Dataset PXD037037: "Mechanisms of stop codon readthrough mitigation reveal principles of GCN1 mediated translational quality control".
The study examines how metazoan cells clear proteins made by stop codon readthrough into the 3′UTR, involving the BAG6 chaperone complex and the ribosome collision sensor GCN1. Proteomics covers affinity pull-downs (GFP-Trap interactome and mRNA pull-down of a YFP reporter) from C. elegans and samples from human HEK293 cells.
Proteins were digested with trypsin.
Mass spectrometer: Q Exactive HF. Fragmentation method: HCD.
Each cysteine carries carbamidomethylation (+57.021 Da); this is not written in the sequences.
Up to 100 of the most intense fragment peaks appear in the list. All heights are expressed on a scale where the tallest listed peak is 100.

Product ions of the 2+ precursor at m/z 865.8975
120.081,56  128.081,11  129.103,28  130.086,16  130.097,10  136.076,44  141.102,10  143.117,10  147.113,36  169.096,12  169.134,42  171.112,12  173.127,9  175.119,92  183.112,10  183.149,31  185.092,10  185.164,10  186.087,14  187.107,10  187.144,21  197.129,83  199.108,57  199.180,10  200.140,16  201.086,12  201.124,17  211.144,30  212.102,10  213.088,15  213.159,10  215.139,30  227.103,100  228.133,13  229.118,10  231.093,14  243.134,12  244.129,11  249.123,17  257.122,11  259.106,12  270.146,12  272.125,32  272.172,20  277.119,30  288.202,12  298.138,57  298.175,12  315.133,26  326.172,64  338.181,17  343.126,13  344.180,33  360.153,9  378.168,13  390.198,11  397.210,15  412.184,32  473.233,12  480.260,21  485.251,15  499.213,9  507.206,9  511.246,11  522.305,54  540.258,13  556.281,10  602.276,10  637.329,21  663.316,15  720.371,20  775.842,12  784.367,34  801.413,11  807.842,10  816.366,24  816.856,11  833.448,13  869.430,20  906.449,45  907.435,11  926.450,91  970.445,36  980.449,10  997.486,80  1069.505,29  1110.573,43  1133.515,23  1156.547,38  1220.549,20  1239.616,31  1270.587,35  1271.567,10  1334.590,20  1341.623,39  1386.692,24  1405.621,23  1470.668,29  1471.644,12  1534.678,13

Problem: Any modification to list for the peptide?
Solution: Yes. Present: oxidation on M9.

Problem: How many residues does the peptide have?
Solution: 14 amino acid residues.

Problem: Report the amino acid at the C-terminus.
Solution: That is arginine (R).

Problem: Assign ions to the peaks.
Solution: 175.119 [y1 +R], 288.202 [y2 +I], 522.305 [y4 +SF], 637.329 [y5 +D], 784.367 [y6 +M[Oxidation]], 970.445 [y7 +W], 1133.515 [y8 +Y], 1220.549 [y9 +S], 1334.590 [y10 +N], 1405.621 [y11 +A], 1534.678 [y12 +E], 816.366 [y13^2+ +P], 197.129 [b2 +VP], 326.172 [b3 +E], 397.210 [b4 +A], 511.246 [b5 +N], 720.371 [y6-CH4SO], 906.449 [y7-CH4SO], 1156.547 [y9-CH4SO], 1270.587 [y10-CH4SO], 1341.623 [y11-CH4SO], 1470.668 [y12-CH4SO], 807.842 [y13-NH3^2+], 169.134 [a2], 298.175 [a3], 298.138 [internal-PEA], 315.133 [internal-EAN], 412.184 [internal-PEAN], 499.213 [internal-PEANS], 120.081 [immonium F], 136.076 [immonium Y]

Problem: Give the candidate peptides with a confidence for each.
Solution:
1. VPEANSYWM[Oxidation]DSFIR (very strong, 99%)

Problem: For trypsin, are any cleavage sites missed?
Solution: No missed sites.

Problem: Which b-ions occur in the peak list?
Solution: b2, b3, b4 and b5.

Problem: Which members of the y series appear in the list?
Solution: y1, y2, y4, y5, y6, y7, y8, y9, y10, y11, y12 and y13.